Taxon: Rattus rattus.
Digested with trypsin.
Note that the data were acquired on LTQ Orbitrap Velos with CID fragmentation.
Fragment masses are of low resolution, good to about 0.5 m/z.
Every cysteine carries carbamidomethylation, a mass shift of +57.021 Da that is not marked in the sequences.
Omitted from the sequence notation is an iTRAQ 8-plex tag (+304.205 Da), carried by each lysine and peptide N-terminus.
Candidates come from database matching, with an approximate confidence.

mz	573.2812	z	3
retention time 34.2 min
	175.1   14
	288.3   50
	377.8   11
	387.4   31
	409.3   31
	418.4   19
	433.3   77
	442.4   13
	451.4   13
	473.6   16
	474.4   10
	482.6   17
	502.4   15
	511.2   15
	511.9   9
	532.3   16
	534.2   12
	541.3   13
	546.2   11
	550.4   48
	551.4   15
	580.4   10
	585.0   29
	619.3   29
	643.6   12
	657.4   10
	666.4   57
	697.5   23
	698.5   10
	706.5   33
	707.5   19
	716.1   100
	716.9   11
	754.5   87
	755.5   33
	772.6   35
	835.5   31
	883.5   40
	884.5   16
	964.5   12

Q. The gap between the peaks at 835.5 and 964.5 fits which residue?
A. Peak-to-peak difference 129.0; matches glutamate (E), residue mass 129.0.

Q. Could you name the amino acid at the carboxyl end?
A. Residue: arginine (R).

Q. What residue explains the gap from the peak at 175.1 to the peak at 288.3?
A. The separation is 113.2, consistent with leucine or isoleucine (L/I) at residue mass 113.1.

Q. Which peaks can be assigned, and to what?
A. y_1 = 175.1, y_2 = 288.3, y_3 = 387.4, y_4 = 550.4, y_5 = 697.5, y_6 = 754.5, y_6(2+) = 377.8, y_7 = 883.5, y_7(2+) = 442.4, y_11(2+) = 643.6, b_1 = 433.3, b_3 = 619.3, b_4 = 706.5, b_5 = 835.5, b_5(2+) = 418.4, b_6 = 964.5, b_7(2+) = 511.2, b_8(2+) = 585.0, b_9(2+) = 666.4, b_10(2+) = 716.1, b_11(2+) = 772.6, y_9-H2O(2+) = 541.3, b_7-H2O(2+) = 502.4, b_9-H2O(2+) = 657.4, y_4 13C = 551.4, y_5 13C = 698.5, b_4 13C = 707.5, y_6 13C = 755.5, y_7 13C = 884.5

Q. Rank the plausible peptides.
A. QEGSEEGM(ox)YVLR, 0.99

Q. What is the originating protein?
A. Tyrosine-protein kinase (Jak1, A6JRN2, Rattus norvegicus), residues 455 to 466.

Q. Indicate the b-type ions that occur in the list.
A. b1, b3, b4, b5, b6, b7, b8, b9, b10 and b11.